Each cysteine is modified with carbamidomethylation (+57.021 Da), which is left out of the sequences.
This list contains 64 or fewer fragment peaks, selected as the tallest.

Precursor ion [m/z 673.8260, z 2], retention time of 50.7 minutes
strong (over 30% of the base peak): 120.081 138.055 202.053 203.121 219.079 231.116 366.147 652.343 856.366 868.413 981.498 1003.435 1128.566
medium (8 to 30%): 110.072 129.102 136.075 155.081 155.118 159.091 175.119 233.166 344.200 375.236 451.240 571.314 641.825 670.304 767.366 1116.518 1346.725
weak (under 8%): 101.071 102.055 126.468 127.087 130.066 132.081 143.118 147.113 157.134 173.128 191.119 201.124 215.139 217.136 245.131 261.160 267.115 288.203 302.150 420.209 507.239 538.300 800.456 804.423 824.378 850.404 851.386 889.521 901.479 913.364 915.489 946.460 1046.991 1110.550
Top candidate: AM[Oxidation]FLTDNYSIR (0.99)
PTMs: oxidation on M2; Error: +2.8 ppm; Explained intensity: 54%; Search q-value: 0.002; Source protein: lysine--tRNA ligase (SMACR_01083, A0A8S8ZWU0); Protein positions: 571-581; Precursor neutral mass: 1345.637 Da; Residues whose order the peaks leave open: A1-M2
Fragment ions: 120.08 [Imm-F] | 136.08 [Imm-Y] | 155.08 [b2-64] | 173.13 [internal-SI-28] | 175.12 [y1] | 201.12 [internal-SI] | 215.14 [internal-LT] | 219.08 [b2] | 233.17 [internal-FL-28] | 261.16 [internal-FL] | 288.20 [y2] | 302.15 [b3-64] | 366.15 [b3] | 375.24 [y3] | 538.30 [y4] | 641.83 [prec-64(2+)] | 652.34 [y5] | 767.37 [y6] | 850.40 [y7-18] | 851.39 [y7-17] | 868.41 [y7] | 981.50 [y8] | 1110.55 [y9-18] | 1128.57 [y9]

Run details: The specimen is from Sordaria macrospora. Sample details: strain: R19027 (wild type); genotype: wild type; genome: PRJNA391581; material: mycelium; time: 7 days; medium: BMM liquid medium; method: trypsin digestion, pH 8. Enzymatic digestion was performed using trypsin.